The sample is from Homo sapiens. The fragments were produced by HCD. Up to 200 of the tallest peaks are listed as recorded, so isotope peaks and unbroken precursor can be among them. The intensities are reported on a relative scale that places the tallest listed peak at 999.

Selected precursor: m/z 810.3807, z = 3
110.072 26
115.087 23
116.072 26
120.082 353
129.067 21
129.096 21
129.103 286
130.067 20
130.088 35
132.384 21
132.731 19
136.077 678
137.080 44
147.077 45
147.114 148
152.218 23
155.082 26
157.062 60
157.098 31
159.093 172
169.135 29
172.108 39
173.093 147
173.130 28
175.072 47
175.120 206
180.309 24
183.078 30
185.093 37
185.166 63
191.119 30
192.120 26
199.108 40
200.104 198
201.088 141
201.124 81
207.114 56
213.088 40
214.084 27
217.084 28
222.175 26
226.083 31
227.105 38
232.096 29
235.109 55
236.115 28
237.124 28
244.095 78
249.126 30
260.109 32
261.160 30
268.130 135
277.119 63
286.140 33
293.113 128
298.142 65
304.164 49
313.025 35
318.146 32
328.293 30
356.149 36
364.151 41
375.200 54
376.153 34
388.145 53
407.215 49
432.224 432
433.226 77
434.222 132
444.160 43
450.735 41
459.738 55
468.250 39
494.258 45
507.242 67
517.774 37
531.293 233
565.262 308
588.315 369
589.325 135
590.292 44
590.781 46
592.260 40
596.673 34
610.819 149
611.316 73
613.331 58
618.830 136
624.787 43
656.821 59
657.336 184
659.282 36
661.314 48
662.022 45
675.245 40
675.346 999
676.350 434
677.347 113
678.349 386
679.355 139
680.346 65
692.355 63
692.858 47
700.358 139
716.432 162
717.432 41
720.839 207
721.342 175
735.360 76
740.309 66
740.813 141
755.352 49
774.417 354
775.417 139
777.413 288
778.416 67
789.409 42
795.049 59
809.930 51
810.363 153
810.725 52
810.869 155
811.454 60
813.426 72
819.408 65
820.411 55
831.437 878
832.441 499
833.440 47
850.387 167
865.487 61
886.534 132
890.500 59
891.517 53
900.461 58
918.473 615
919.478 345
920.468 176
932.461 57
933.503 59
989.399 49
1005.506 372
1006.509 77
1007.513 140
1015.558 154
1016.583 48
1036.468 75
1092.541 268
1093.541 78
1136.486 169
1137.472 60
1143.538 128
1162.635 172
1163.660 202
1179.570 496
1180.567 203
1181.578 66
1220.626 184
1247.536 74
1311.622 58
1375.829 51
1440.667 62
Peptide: C(+57.02)LAPSTLC(+57.02)SFISSSSGVSGVGAER (prob. 0.90)
Elemental formula: C100H165N29O37S2
Theoretical neutral mass: 2428.1363 Da
Intensity explained: 50%
Protein match: Calcium/calmodulin-dependent protein kinase type 1D (CAMK1D, Q8IU85)
Measured neutral mass: 2428.120 Da
Stretches of unproven order: C1-I11
Matched peaks:
y1 +R 175.120
y2 +E 304.164
y3 +A 375.200
y4 +G 432.224
y5 +V 531.293
y6 +G 588.315
y7 +S 675.346
y8 +V 774.417
y9 +G 831.437
y10 +S 918.473
y10++ 459.738
y11 +S 1005.506
y12 +S 1092.541
y13 +S 1179.570
y13++ 590.292
y7-H2O 657.336
y9-H2O 813.426
y9-H2O++ 407.215
y10-H2O 900.461
y10-H2O++ 450.735
int. GA 129.067
int. GV-CO 129.103
int. SS-CO 147.077
int. SS-H2O 157.062
int. GV 157.098
int. AE-CO 173.093
int. IS-CO 173.130
int. SS 175.072
int. AE-H2O 183.078
int. PS 185.093
int. AE 201.088
int. IS 201.124
int. SF-CO 207.114
int. SSG-H2O 214.084
int. SSG 232.096
int. SF 235.109
int. FI 261.160
int. PST-H2O 268.130
int. PST 286.140
immonium F 120.082
y4 isotope 433.226
y7 isotope 676.350
y7 2nd isotope 677.347
y8 isotope 775.417
y9 isotope 832.441
y9 2nd isotope 833.440
y10 isotope 919.478
y11 isotope 1006.509
y12 isotope 1093.541
y13 isotope 1180.567
y13 2nd isotope 1181.578